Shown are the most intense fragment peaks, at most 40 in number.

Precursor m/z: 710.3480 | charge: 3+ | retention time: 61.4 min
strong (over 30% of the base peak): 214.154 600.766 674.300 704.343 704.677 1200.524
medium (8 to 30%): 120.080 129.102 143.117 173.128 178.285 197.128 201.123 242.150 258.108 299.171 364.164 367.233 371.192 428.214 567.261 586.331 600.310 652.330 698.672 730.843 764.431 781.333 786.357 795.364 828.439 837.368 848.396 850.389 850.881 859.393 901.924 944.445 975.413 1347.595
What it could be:
- QLGLQELFPQGHSC[Carbamidomethyl]AVC[Carbamidomethyl]GK	very strong
Error: +1.3 ppm
Share of listed intensity explained: 78%
Bond coverage: 10 of 18
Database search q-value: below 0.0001
Protein match: Sorting nexin-14 (SNX14, Q9Y5W7)
Location: 88-106
Precursor neutral mass: 2128.022 Da
Order not shown by the fragments: Q1-L2, P9-Q10, G11-H12, S13-V16, C17-K19
Fragment matches: 120.08 -> imm. F | 129.10 -> y(1)-H2O | 214.15 -> a(2) | 242.15 -> b(2) | 258.11 -> int QE | 299.17 -> b(3) | 364.16 -> y(3) | 371.19 -> int LQE | 428.21 -> int GLQE | 600.77 -> y(11)^2+ | 652.33 -> b(6)-NH3 | 674.30 -> y(12)^2+ | 704.34 -> precursor-H2O^3+ | 704.68 -> precursor-NH3^3+ | 730.84 -> y(13)^2+ | 764.43 -> b(7)-H2O | 781.33 -> y(7) | 786.36 -> y(14)-H2O^2+ | 795.36 -> y(14)^2+ | 850.39 -> y(15)-H2O^2+ | 850.88 -> y(15)-NH3^2+ | 859.39 -> y(15)^2+ | 944.45 -> y(17)^2+ | 975.41 -> y(9) | 1200.52 -> y(11) | 1347.60 -> y(12)

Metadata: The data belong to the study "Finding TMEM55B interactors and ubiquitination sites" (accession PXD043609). Derived from Homo sapiens. Experimental condition: strain: U2OS; material: cells; genotype: overexpression of TMEM55B-GFP; extract: GFP immunoprecipitation, gel bands. Digestion protease: trypsin. Fragmentation was carried out by HCD, with Orbitrap Fusion Lumos as the instrument.